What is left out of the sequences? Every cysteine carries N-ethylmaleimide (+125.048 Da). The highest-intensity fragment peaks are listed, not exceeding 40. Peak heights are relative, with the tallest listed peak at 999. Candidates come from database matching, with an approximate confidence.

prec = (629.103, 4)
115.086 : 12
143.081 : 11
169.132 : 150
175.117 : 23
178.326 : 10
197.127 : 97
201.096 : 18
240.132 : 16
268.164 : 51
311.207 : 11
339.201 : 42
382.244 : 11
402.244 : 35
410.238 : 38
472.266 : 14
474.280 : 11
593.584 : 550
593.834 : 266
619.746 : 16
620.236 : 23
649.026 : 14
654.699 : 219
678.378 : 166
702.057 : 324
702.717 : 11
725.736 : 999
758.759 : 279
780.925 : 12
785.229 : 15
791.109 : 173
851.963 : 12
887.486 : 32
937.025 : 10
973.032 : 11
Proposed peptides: {"AAPVAAAPVAAARPSPIRDITN(+0.98)GVAR": "medium, 70%"}
Measured neutral mass: 2512.383 Da
Matched peaks: a2 at 115.086; b2 at 143.081; internal PV-CO at 169.132; y1 at 175.117; internal PV at 197.127; b3 at 240.132; internal APV at 268.164; a4 at 311.207; b4 at 339.201; a5 at 382.244; y4 at 402.244; b5 at 410.238; y24^4 at 593.584; y24^4 M+1 at 593.834; y19^3 at 654.699; y20^3 at 678.378; y21^3 at 702.057; y22^3 at 725.736; y23^3 at 758.759; y24^3 at 791.109; y19-NH3^2 at 973.032

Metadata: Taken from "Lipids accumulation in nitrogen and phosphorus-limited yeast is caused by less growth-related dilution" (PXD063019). The study's record names Yarrowia lipolytica and Rhodotorula toruloides. Experimental condition: strain: IFO0880; material: cells; method: label-free data-dependent acquisition, Orbitrap Fusion Lumos. Digestion of the proteins employed trypsin. Precursor fragmentation: HCD.